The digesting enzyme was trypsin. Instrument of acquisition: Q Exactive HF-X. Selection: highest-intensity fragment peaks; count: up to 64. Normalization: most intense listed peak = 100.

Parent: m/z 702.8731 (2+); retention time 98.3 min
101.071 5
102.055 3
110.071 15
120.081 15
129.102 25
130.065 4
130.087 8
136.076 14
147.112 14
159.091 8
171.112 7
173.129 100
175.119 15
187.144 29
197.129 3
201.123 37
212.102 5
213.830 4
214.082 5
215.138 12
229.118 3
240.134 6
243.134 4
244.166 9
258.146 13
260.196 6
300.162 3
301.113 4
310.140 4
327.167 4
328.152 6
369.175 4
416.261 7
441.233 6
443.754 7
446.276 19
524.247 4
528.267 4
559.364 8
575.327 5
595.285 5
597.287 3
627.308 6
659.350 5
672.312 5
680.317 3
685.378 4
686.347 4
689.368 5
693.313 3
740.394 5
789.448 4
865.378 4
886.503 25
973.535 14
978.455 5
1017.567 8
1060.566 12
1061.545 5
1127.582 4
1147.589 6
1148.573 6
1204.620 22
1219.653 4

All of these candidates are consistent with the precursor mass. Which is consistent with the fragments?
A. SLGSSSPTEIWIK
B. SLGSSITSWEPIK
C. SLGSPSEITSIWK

Candidate A: SLGSSSPTEIWIK.

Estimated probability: 99%
Labelled peaks: 102.055 [imm. E], 129.102 [y1-H2O], 130.087 [y1-NH3], 147.112 [y1], 159.091 [imm. W], 171.112 [internal-LG], 173.129 [a2], 201.123 [b2], 215.138 [internal-EI-CO], 240.134 [b3-H2O], 243.134 [internal-EI], 258.146 [b3], 260.196 [y2], 310.140 [internal-PTE-H2O], 327.167 [b4-H2O], 328.152 [internal-PTE], 441.233 [internal-PTEI], 443.754 [y7++], 446.276 [y3], 559.364 [y4], 659.350 [y12++], 740.394 [internal-PTEIWI], 789.448 [y6], 886.503 [y7], 973.535 [y8], 1060.566 [y9], 1147.589 [y10], 1204.620 [y11]